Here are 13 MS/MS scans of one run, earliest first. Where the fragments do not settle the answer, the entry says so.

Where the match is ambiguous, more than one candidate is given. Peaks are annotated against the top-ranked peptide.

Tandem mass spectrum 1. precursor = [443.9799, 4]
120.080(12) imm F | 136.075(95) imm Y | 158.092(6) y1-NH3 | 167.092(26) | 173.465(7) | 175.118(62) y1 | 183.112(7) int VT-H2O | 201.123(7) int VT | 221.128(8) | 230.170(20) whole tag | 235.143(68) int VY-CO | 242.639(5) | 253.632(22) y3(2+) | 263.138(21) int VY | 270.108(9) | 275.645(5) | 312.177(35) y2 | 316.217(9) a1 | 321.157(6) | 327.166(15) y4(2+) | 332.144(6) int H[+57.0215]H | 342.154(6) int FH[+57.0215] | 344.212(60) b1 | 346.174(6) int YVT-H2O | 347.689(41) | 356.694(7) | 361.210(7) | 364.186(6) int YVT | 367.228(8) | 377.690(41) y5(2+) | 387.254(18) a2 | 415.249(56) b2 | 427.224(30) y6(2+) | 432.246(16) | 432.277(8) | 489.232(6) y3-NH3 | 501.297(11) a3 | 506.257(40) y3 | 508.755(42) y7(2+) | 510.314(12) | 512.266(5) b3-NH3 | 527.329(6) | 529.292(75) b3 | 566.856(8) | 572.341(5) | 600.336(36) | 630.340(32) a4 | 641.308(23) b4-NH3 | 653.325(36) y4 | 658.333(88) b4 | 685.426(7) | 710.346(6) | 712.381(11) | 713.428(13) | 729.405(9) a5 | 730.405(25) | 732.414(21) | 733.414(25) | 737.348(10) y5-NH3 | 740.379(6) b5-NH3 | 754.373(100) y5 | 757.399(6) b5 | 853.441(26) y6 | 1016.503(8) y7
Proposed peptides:
- [+229.1629]-NANEVYVTFH[+57.0215]HR (75%)

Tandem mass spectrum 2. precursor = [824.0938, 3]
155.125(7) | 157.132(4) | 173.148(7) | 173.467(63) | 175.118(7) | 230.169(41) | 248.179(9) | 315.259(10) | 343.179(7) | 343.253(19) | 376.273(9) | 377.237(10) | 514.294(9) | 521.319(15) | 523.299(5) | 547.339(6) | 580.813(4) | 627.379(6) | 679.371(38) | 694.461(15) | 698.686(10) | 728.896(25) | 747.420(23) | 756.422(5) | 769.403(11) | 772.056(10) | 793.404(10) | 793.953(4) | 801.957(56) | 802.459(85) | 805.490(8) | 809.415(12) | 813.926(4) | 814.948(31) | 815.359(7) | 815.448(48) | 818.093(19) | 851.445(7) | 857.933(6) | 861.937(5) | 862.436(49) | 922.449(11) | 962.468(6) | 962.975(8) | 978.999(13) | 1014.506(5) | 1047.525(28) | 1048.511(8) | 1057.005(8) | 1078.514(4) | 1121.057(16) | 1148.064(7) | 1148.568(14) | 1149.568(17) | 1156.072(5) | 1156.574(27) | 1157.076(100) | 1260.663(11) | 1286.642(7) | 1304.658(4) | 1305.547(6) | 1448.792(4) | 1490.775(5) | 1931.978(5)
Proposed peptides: none found

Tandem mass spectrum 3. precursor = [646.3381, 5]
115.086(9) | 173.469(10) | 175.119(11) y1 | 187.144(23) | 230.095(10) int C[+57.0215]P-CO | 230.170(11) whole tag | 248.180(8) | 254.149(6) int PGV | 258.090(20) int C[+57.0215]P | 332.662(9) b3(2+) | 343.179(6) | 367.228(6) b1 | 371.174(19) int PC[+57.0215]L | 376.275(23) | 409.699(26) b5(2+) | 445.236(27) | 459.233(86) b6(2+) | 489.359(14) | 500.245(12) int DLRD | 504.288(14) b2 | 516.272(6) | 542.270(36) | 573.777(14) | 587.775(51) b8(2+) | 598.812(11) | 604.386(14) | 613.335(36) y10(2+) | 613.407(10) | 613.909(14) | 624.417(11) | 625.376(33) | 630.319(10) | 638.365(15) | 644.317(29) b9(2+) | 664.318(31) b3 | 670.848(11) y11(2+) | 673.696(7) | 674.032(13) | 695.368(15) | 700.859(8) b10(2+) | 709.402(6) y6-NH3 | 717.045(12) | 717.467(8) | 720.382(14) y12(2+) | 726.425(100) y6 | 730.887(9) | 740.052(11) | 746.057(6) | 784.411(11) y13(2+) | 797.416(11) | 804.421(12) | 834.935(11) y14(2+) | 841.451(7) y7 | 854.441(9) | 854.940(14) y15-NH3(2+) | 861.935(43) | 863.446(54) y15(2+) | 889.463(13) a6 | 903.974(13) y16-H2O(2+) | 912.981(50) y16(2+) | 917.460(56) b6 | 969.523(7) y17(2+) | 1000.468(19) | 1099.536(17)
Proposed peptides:
- [+229.1629]-HHC[+57.0215]PGVPC[+57.0215]LIVGTQVDLRDDPQVLNR as its M+3 isotope (99%)
Modifications: a TMT 6/10/11-plex tag on the N-terminus, carbamidomethylation on C3 and carbamidomethylation on C8
Intensity explained: 61%
Protein match: Cell division control protein 42-like protein (CTHT_0069960, G0SHG7)
Taxon: Chaetomium thermophilum
Residues the ladder does not order: P4-G5, P7-C8, L17-D19, P21-N25

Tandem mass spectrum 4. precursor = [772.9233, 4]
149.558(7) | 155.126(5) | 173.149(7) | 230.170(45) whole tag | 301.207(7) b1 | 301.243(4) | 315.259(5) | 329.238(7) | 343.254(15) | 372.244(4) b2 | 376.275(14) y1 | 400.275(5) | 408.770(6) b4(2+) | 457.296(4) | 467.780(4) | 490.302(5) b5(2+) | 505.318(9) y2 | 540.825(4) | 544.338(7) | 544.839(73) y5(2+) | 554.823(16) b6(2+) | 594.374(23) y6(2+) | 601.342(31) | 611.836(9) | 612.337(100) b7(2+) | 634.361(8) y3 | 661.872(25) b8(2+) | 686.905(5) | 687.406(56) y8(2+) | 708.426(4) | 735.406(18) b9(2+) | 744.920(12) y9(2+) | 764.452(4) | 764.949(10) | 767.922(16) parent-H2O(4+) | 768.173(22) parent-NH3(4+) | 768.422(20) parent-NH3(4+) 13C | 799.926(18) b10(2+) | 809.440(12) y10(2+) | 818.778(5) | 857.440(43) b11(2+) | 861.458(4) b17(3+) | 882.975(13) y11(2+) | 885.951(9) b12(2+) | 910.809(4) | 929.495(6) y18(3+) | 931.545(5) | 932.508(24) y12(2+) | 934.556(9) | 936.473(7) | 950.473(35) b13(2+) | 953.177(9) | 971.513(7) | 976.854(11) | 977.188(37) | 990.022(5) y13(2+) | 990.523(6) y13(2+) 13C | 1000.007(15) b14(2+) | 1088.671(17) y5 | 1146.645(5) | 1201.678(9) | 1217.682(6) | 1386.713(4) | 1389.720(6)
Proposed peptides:
- [+229.1629]-AASK[+229.1629]YEDVFEDGEVPK[+229.1629]EEK[+229.1629] as its M+2 isotope (99%)
Modifications: a TMT 6/10/11-plex tag on the N-terminus, a TMT 6/10/11-plex tag on K4, a TMT 6/10/11-plex tag on K16 and a TMT 6/10/11-plex tag on K19
Intensity explained: 72%
Protein match: Pyruvate carboxylase (CTHT_0073000, G0SHQ5)
Taxon: Chaetomium thermophilum
Residues the ladder does not order: S3-K4, P15-K16

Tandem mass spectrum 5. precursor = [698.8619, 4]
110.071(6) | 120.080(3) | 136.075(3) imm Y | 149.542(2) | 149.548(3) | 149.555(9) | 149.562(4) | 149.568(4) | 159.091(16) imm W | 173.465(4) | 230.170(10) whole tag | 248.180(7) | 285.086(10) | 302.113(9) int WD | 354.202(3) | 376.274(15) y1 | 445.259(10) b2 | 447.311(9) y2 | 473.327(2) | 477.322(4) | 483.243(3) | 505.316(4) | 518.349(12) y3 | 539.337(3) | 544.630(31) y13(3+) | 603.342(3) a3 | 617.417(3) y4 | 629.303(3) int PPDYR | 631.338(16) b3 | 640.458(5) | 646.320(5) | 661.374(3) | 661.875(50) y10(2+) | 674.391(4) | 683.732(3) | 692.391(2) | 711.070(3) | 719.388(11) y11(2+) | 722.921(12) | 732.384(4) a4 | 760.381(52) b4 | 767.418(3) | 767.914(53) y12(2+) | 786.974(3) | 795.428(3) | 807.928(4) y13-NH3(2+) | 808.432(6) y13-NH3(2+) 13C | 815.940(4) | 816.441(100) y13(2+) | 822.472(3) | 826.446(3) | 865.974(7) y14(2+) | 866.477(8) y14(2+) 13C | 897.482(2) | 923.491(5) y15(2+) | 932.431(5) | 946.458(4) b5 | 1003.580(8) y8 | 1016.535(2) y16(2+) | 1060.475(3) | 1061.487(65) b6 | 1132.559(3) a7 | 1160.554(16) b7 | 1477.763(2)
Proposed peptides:
- [+229.1629]-SQWEWDVPPDYRPGMTVAAK[+229.1629] as its M+1 isotope (99%)
Modifications: a TMT 6/10/11-plex tag on the N-terminus and a TMT 6/10/11-plex tag on K20
Intensity explained: 79%
Protein match: V-type proton ATPase subunit a (CTHT_0006730, G0RYH7)
Taxon: Chaetomium thermophilum
Residues the ladder does not order: S1-Q2, Y11-R12, P13-T16

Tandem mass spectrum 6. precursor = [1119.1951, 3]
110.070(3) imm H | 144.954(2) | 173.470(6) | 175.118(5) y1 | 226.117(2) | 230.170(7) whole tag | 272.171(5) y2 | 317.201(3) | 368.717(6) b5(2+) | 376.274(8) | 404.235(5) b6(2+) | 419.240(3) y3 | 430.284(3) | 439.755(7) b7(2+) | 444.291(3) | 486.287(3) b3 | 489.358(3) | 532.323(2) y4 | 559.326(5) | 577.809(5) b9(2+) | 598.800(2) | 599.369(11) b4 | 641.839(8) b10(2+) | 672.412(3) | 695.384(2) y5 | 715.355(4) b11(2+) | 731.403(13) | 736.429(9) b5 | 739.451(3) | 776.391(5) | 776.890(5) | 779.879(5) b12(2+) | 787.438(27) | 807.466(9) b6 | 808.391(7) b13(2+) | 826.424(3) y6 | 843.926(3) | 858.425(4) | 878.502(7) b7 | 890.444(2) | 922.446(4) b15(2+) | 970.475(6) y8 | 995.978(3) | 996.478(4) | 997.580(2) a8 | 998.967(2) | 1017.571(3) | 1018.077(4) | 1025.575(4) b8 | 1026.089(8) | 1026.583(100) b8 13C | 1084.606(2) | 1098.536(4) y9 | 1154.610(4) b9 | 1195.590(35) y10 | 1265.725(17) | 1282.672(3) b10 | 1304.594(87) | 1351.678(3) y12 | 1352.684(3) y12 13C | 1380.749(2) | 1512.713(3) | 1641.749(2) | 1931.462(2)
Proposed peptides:
- [+229.1629]-ANALHAAFEQM[+15.9949]EGVEC[+57.0215]GVPQGSMYLFPR as its M+1 isotope (99%)
Modifications: a TMT 6/10/11-plex tag on the N-terminus, oxidation on M11 and carbamidomethylation on C16
Intensity explained: 54%
Protein match: Glutamate pyruvate transaminase (CTHT_0044020, G0S8Z8)
Taxon: Chaetomium thermophilum
Residues the ladder does not order: A1-A3, V14-E15, G17-V18, G21-S22

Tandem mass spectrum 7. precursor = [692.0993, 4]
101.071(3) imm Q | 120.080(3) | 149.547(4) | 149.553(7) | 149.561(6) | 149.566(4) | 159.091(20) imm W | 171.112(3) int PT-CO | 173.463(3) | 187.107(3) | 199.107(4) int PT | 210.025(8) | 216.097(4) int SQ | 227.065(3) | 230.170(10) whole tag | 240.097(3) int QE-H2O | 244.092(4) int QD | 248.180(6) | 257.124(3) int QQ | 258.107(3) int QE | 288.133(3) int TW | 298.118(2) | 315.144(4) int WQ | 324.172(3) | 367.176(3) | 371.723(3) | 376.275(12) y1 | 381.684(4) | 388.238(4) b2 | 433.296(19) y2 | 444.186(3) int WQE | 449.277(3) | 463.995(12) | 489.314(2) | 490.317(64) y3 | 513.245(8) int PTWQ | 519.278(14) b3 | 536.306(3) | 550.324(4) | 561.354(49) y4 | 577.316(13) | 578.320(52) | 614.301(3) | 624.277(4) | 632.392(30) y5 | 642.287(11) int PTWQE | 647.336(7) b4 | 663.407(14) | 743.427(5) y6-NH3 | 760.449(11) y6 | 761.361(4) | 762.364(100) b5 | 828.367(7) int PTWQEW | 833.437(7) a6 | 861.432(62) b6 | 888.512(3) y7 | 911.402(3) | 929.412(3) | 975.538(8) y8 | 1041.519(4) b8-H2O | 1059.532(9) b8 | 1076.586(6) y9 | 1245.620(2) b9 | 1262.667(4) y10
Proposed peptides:
- [+229.1629]-TGMQDVPTWQEWTSQQAAGGK[+229.1629] as its M+1 isotope (99%)
Modifications: a TMT 6/10/11-plex tag on the N-terminus and a TMT 6/10/11-plex tag on K21
Intensity explained: 74%
Protein match: Probable Xaa-Pro aminopeptidase P (CTHT_0022480, G0S4E0)
Taxon: Chaetomium thermophilum
Residues the ladder does not order: T1-G2, P7-T8, Q10-E11

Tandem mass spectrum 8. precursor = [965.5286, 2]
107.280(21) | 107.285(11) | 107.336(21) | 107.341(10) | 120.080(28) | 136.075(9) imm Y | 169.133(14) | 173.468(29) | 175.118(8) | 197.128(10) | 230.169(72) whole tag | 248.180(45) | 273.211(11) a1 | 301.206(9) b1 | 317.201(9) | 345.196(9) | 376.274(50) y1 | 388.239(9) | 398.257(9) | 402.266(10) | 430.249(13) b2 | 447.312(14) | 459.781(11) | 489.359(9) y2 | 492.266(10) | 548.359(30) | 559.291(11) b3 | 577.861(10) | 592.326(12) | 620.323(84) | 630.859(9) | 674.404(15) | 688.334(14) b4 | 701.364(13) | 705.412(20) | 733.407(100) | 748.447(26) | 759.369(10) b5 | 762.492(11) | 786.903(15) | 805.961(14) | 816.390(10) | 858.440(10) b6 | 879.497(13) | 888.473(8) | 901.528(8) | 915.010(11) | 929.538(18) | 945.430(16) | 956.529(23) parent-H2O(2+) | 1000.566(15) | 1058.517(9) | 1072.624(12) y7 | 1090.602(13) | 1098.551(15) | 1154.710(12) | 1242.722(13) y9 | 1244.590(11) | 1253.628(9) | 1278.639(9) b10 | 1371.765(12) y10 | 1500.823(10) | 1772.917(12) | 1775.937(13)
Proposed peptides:
- [+229.1629]-AEEEAVAVVEYIK[+229.1629] and a sodium ion in place of a proton (+21.982 Da), position not fixed by the fragments (90%)
Protein match: Dihydrolipoamide dehydrogenase (CTHT_0048590, G0SB20)
Taxon: Chaetomium thermophilum

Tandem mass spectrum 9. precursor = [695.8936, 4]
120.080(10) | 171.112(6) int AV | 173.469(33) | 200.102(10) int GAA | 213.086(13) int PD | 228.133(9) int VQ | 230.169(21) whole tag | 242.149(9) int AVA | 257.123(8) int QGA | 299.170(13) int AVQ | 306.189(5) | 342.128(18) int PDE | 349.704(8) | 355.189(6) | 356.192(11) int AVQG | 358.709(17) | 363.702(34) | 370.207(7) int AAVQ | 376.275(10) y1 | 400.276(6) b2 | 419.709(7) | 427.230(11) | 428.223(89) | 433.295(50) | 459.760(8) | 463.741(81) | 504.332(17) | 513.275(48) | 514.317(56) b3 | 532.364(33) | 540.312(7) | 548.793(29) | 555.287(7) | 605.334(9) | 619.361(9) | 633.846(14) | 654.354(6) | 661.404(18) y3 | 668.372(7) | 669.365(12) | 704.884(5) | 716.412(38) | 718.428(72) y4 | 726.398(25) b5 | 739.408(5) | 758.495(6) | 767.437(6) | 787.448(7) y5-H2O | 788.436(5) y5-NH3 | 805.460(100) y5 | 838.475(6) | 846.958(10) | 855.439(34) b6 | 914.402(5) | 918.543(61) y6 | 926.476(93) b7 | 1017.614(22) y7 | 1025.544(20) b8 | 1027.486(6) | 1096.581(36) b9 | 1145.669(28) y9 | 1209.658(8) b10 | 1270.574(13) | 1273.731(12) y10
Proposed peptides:
- [+229.1629]-AVNPDEAVAIGAAVQGAVLSGE[+57.0215]VK[+229.1629] (30%)

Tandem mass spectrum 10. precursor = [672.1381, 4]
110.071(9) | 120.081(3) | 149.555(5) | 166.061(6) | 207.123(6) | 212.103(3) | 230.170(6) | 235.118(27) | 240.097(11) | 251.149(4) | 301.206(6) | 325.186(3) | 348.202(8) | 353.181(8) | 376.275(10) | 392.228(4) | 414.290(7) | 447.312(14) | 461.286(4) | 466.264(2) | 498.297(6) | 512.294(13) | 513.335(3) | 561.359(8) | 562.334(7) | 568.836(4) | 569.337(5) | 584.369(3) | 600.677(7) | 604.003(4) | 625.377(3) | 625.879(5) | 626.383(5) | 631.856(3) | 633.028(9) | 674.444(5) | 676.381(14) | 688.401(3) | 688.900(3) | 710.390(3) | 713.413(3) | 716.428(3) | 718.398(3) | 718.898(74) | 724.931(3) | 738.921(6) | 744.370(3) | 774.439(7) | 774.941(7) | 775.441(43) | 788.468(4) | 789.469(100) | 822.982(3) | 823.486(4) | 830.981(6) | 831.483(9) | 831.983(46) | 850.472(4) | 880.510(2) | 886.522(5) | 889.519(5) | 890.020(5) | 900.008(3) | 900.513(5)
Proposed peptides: not identified

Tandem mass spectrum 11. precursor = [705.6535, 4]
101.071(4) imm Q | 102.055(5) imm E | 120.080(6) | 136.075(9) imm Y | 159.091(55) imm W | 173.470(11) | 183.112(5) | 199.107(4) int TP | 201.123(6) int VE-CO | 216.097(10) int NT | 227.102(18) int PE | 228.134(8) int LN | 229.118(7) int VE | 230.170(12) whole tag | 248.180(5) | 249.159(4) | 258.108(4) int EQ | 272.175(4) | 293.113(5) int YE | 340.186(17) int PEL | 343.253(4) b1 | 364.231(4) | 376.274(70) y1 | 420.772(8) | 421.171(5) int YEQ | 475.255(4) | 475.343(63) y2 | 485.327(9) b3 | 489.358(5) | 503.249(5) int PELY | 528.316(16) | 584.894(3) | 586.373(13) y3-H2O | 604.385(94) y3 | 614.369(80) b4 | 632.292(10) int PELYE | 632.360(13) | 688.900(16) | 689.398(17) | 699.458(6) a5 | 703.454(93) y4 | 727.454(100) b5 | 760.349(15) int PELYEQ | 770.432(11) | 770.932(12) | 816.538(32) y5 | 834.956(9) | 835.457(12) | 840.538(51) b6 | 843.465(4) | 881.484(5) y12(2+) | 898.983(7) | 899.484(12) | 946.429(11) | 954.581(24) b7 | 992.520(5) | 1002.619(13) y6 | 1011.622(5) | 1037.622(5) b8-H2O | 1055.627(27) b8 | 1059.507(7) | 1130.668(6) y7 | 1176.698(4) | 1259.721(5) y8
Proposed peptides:
- [+229.1629]-IAAEILNTPELYEQWLVEVK[+229.1629] as its M+3 isotope (99%)
Modifications: a TMT 6/10/11-plex tag on the N-terminus and a TMT 6/10/11-plex tag on K20
Intensity explained: 81%
Protein match: Aspartate aminotransferase (CTHT_0000600, G0RYU4)
Taxon: Chaetomium thermophilum
Residues the ladder does not order: P9-Y12

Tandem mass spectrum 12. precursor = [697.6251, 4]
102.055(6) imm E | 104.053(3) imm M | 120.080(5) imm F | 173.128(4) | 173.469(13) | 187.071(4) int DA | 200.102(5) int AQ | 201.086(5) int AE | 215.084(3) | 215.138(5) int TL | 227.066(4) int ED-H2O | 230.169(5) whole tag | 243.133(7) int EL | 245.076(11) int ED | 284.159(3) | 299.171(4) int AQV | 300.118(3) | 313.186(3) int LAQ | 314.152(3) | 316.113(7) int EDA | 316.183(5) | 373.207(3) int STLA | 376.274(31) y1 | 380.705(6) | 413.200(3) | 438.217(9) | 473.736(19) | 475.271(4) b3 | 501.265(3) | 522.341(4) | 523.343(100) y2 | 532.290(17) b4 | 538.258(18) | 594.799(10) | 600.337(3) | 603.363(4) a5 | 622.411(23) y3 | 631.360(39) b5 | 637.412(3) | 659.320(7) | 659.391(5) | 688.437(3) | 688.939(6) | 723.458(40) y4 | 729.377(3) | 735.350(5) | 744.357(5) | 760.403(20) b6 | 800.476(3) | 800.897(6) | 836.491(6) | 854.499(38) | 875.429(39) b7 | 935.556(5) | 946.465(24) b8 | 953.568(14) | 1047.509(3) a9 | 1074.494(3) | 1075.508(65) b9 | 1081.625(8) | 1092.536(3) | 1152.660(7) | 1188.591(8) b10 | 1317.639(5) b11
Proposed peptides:
- [+229.1629]-SGTGVEDAELESTLAQVM[+15.9949]TVFK[+229.1629] as its M+1 isotope (90%)
Modifications: a TMT 6/10/11-plex tag on the N-terminus, oxidation on M18 and a TMT 6/10/11-plex tag on K22
Intensity explained: 68%
Protein match: Cullin-1 (CTHT_0039150, G0S3W8)
Taxon: Chaetomium thermophilum
Residues the ladder does not order: S1-T3, S12-M18

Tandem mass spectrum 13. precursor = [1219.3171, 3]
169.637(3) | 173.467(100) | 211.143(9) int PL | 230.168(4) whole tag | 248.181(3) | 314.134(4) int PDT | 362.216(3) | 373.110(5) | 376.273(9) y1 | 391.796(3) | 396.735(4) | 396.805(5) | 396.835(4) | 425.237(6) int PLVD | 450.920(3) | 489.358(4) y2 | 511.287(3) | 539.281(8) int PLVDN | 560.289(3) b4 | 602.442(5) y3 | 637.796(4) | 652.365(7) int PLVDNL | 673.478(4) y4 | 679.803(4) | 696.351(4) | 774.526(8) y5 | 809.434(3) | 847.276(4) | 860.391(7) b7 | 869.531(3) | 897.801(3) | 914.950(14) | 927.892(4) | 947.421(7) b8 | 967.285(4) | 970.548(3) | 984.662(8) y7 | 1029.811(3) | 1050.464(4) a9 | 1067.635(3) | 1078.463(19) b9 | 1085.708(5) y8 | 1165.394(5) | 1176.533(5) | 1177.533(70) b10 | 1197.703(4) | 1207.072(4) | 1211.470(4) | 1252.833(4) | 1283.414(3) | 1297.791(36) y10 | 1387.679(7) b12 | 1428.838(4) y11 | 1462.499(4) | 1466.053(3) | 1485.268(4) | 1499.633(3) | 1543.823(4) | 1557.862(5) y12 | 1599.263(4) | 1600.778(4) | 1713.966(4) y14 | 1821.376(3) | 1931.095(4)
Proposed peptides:
- [+229.1629]-GESGANDSMVPLVDNLLGVEMPDTPLTAILK[+229.1629] as its M+1 isotope (99%)
Modifications: a TMT 6/10/11-plex tag on the N-terminus and a TMT 6/10/11-plex tag on K31
Intensity explained: 49%
Protein match: Indoleamine 2,3-dioxygenase-like protein (CTHT_0051700, G0SDG5)
Taxon: Chaetomium thermophilum
Residues the ladder does not order: G1-G4, A5-D7, P11-L12, V13-L17, G18-V19, P22-D23, P25-L26

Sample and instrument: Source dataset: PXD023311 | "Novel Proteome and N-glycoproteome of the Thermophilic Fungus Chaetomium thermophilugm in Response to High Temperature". The sample derives from Thermochaetoides thermophila. Recorded for this sample: strain: CGMCC 3.17990; material: mycelium; medium: CCM medium; time: 3 days growth; temperature: 30, 50 and 55 °C mixed in one TMT set; fraction: 6. The protease here was trypsin. The fragmentation method was HCD, and the measurements were made on Q Exactive Plus.